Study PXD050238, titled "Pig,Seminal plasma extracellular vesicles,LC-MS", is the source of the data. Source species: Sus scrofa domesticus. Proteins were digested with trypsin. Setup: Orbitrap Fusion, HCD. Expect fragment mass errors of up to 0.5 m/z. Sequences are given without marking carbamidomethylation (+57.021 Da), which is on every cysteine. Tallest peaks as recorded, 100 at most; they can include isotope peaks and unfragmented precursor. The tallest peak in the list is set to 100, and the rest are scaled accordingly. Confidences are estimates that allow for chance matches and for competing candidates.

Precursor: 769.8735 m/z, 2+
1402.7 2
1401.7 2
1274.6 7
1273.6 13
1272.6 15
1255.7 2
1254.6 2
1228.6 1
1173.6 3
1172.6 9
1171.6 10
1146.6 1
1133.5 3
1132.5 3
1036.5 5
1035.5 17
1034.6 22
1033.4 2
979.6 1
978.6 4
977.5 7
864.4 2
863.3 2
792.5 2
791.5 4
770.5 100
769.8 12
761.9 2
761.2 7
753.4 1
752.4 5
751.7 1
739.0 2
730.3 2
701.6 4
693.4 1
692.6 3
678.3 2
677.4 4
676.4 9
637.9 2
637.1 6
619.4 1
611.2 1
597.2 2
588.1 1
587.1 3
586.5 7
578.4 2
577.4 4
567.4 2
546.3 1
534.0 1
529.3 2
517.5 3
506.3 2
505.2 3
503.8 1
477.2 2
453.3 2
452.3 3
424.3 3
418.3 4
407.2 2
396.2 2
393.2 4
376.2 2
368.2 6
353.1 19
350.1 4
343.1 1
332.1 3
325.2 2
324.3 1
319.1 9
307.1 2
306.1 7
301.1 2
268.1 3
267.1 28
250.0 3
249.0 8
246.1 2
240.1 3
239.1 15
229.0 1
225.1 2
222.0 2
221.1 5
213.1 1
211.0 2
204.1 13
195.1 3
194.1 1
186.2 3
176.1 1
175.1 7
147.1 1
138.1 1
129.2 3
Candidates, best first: {"HETHGGEDVAIFAR": "very strong, 99%"}
Modified residues: none
Chemical formula: C66H99N21O22
Monoisotopic mass: 1537.7274 Da
Mass error: +3.3 ppm
Intensity explained: 47%
Cleavages seen: 13 of 13
Observed mass: 1537.732 Da
Annotation: y1 (175.1), a2 (239.1), y2 (246.1), b2-H2O (249.0), b2 (267.1), b3-H2O (350.1), b3 (368.2), y3-NH3 (376.2), y3 (393.2), y7^2 (396.2), a4 (477.2), b4 (505.2), y4 (506.3), y5 (577.4), y5 13C (578.4), y11^2 (586.5), b6 (619.4), y12^2 (637.1), y6 (676.4), y6 13C (677.4), y13^2 (701.6), b7-H2O (730.3), p-H2O^2 (761.2), y7 (791.5), y7 13C (792.5), b8 (863.3), b8 13C (864.4), y9 (977.5), y9 13C (978.6), b10 (1033.4), y10 (1034.6), y10 13C (1035.5), b11 (1146.6), y11 (1171.6), y11 13C (1172.6), y12-H2O (1254.6), y12-NH3 (1255.7), y12 (1272.6), y12 13C (1273.6), y13 (1401.7), y13 13C (1402.7)